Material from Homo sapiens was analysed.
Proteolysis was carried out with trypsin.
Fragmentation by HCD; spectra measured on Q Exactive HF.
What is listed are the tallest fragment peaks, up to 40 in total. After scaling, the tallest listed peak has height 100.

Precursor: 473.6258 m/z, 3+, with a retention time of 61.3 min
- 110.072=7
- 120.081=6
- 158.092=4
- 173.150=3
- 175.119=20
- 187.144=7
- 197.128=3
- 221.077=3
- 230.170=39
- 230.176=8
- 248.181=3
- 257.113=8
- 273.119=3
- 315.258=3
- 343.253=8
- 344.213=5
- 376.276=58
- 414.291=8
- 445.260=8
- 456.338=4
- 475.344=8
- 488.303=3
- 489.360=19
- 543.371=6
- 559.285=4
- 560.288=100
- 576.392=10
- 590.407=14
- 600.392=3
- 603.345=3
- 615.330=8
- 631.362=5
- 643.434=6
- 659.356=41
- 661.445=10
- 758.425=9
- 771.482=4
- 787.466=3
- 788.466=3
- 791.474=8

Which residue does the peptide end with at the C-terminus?
K (lysine).

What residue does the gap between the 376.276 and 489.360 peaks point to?
A residue mass of 113.084, that of leucine or isoleucine (L/I), matches the observed gap of 113.084.

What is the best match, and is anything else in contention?
[TMT6plex]-NTDVVATLK[TMT6plex], probability 99%

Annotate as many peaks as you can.
* 230.17 = tag ion
* 344.21 = b1
* 376.28 = y1
* 445.26 = b2
* 489.36 = y2
* 560.29 = b3
* 590.41 = y3
* 631.36 = a4
* 643.43 = y4-H2O
* 659.36 = b4
* 661.45 = y4
* 758.43 = b5